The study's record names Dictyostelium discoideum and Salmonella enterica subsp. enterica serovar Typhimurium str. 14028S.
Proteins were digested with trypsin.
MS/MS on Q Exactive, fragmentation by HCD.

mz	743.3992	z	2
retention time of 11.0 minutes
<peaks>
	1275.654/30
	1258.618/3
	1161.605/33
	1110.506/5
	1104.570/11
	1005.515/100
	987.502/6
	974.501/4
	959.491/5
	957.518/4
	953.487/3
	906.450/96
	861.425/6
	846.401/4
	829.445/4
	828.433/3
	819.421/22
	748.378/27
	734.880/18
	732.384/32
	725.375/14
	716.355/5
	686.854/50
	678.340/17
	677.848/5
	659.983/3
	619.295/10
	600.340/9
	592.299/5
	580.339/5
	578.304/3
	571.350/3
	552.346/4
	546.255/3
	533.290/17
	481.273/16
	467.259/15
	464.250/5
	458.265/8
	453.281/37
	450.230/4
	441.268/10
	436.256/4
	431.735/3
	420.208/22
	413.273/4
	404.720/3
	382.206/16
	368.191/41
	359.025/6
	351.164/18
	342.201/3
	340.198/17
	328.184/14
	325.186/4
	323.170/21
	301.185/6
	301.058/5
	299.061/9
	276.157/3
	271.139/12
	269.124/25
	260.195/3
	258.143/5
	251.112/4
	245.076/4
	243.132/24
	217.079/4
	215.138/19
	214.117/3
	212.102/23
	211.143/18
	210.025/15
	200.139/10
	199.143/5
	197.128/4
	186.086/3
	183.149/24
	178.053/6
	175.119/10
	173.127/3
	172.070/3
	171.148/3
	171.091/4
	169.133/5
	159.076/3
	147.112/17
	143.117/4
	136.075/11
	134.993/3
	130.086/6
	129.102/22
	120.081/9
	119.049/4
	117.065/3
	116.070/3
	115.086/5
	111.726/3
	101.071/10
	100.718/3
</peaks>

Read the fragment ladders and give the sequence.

The precursor is at m/z 743.3992, its charge is 2+, and its neutral mass is 1484.784 Da.

y ladder (C-terminus first), start = water + proton (19.018):
y1 147.112: +128.094 = K
y2 276.157: +129.045 = E
y4 420.208: +144.051 = a gap consistent with G + S
y5 533.290: +113.082 = L/I
y7 748.378: +215.088 = a gap consistent with N + T, or Q + S
y8 819.421: +71.043 = A
y9 906.450: +87.029 = S
y10 1005.515: +99.065 = V
y11 1104.570: +99.055 = V
y12 1161.605: +57.035 = G
y13 1275.654: +114.049 = N
From the last y ion to the whole peptide (MH+): 210.14 = a gap consistent with L/I + P

For the b series, read from the N-terminus and start from a proton (1.007):
b2 211.143: +210.136 = a gap consistent with L/I + P
b3 325.186: +114.043 = N
b4 382.206: +57.020 = G
b5 481.273: +99.067 = V
b6 580.339: +99.066 = V

Reading, N- to C-terminus: [210.136 Da]NGVVSA[215.088 Da]L[144.051 Da]EK (unresolved stretches are given as masses). Each L may be isoleucine.

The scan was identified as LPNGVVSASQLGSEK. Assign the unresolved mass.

LP weighs 210.137, for the gap of 210.136.
SQ weighs 215.091, for the gap of 215.088.
GS weighs 144.053, for the gap of 144.051.
The peptide's calculated mass is 1484.783 Da.

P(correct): 99%
Peaks accounted for: 101.071 = immonium Q | 129.102 = y1-H2O | 130.086 = y1-NH3 | 147.112 = y1 | 159.076 = SA internal | 171.148 = VV-CO internal | 172.070 = NG internal | 183.149 = a2 | 199.143 = VV internal | 211.143 = b2 | 212.102 = PN internal | 217.079 = SE internal | 258.143 = y2-H2O | 269.124 = PNG internal | 271.139 = NGV internal | 276.157 = y2 | 325.186 = b3 | 368.191 = PNGV internal | 382.206 = b4 | 420.208 = y4 | 453.281 = a5 | 464.250 = b5-NH3 | 467.259 = PNGVV internal | 481.273 = b5 | 533.290 = y5 | 552.346 = a6 | 580.339 = b6 | 677.848 = y14-H2O(2+) | 678.340 = y14-NH3(2+) | 686.854 = y14(2+) | 734.880 = parent-NH3(2+) | 748.378 = y7 | 819.421 = y8 | 906.450 = y9 | 987.502 = y10-H2O | 1005.515 = y10 | 1104.570 = y11 | 1161.605 = y12 | 1258.618 = y13-NH3 | 1275.654 = y13